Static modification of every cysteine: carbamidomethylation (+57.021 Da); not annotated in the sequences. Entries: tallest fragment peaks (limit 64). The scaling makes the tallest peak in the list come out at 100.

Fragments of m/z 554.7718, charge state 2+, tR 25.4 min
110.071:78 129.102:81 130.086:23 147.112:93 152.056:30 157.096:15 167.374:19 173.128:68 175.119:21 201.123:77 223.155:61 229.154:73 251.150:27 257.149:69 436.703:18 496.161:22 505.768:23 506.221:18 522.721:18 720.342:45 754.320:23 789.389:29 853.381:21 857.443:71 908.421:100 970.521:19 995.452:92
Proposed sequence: LSSTSDIEEK 0.90
Molecular formula: C45H77N11O21
Monoisotopic mass: 1107.5295 Da
Intensity explained: 47%
From protein: Protein phosphatase 1 regulatory subunit 12B (Ppp1r12b, Q8BG95)
Location: 501-510
Precursor neutral mass: 1107.529 Da
Marked peaks:
110.071 78 ?
129.102 81 y1-H2O
130.086 23 y1-NH3
147.112 93 y1
152.056 30 ?
157.096 15 ?
167.374 19 ?
173.128 68 a2
175.119 21 ?
201.123 77 b2
223.155 61 ?
229.154 73 ?
251.150 27 ?
257.149 69 ?
436.703 18 ?
496.161 22 ?
505.768 23 ?
506.221 18 ?
522.721 18 ?
720.342 45 y6
754.320 23 ?
789.389 29 ?
853.381 21 ?
857.443 71 ?
908.421 100 y8
970.521 19 ?
995.452 92 y9

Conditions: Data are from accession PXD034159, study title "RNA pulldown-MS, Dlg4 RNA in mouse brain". Sample species: Mus musculus. Recorded for this sample: material: brain lysate; extract: RNA pulldown eluate (biotin elution). Peptides were produced with trypsin as the protease. Tandem mass spectra were obtained on Q Exactive HF.